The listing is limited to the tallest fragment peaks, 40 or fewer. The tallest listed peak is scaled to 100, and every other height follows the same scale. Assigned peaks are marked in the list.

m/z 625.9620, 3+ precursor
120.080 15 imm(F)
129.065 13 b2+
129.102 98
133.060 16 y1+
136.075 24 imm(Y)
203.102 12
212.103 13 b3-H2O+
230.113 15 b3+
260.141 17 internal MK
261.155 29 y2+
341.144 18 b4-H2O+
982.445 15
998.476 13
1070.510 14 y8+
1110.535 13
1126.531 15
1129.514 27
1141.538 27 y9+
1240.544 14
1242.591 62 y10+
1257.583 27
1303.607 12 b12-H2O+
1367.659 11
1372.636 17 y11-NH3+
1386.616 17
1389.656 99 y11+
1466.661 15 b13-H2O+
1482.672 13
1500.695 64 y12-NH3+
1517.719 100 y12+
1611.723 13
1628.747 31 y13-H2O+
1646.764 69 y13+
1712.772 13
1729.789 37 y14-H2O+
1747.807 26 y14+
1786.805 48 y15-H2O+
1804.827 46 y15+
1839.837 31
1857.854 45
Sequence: AGTEQFTAMRDLYMKN
Match confidence: 0.99
Precursor mass error: -0.7 ppm
Share of listed intensity explained: 69%
Cleavages seen: 10 of 15
Neutral mass: 1874.864 Da
Residues the ladder does not order: M9-M14

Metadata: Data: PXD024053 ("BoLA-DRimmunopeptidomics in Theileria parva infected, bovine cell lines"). In terms of species, the sample is from Bos taurus. The peptides under study were measured in the absence of a protease digestion step.